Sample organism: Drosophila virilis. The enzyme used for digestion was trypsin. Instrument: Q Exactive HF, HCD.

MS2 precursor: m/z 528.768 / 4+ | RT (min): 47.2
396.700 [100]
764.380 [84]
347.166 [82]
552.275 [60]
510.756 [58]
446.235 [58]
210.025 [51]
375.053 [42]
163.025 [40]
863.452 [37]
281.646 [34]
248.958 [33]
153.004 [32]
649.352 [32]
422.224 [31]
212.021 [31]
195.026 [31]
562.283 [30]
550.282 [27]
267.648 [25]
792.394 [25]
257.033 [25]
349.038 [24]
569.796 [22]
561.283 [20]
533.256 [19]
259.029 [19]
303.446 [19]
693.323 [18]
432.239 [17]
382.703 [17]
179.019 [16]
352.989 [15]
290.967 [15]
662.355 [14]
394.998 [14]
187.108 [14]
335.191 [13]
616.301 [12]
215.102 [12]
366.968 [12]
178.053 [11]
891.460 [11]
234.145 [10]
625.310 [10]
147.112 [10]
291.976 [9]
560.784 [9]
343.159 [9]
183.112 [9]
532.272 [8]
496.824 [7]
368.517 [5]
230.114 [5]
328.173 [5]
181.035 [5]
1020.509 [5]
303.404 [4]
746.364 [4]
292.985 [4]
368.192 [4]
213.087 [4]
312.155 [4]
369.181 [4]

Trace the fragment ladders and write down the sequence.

A neutral mass of 2111.043 Da follows from the precursor at m/z 528.768 with charge 4+.

y series, read from the C-terminus, starting from water plus a proton (19.018):
y1 147.112: +128.094 = K
y2 234.145: +87.033 = S
y3 335.191: +101.046 = T
y4 422.224: +87.033 = S
y5 550.282: +128.058 = Q
y6 649.352: +99.070 = V
y7 764.380: +115.028 = D
y8 863.452: +99.072 = V
Subtracting the last y ion from MH+: 1248.60 = unidentified residues

b series (read from the N-terminus; start 1.007, a proton):
b(n) 328.173: +327.166 = unidentified residues
b(n) 562.283: +234.110 = a mass that would fit A + Y, or F + S, or H + P
b(n) 693.323: +131.040 = M
b(n) 792.394: +99.071 = V
b(n) 891.460: +99.066 = V
b(n) 1020.509: +129.049 = E

b 1020.509 plus y 863.452 differs from the neutral mass plus two protons by 229.10 = a mass that would fit Q + T

The steps fix <gap 327.166><gap 234.110>MVVE<gap 229.10>VDVQSTSK, where a mass stands for residues that they leave open.

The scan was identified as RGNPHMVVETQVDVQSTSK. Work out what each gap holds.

327.166: RGN, 327.166 by calculation
234.110: PH, 234.112 by calculation
229.10: TQ, 229.106 by calculation
Whole peptide: calculated 2111.043 Da, measured 2111.043.

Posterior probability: 0.99
Labelled peaks:
- 147.112: y1
- 234.145: y2
- 335.191: y3
- 422.224: y4
- 550.282: y5
- 649.352: y6
- 764.380: y7
- 863.452: y8
- 328.173: b3
- 562.283: b5
- 281.646: b5(2+)
- 693.323: b6
- 347.166: b6(2+)
- 792.394: b7
- 396.700: b7(2+)
- 891.460: b8
- 446.235: b8(2+)
- 1020.509: b9
- 510.756: b9(2+)
- 561.283: b10(2+)
- 625.310: b11(2+)
- 532.272: y5-H2O
- 533.256: y5-NH3
- 746.364: y7-H2O
- 552.275: b10-H2O(2+)
- 616.301: b11-H2O(2+)
- 187.108: VD-CO internal
- 215.102: VD internal
- 230.114: TQ internal
- 343.159: QVD internal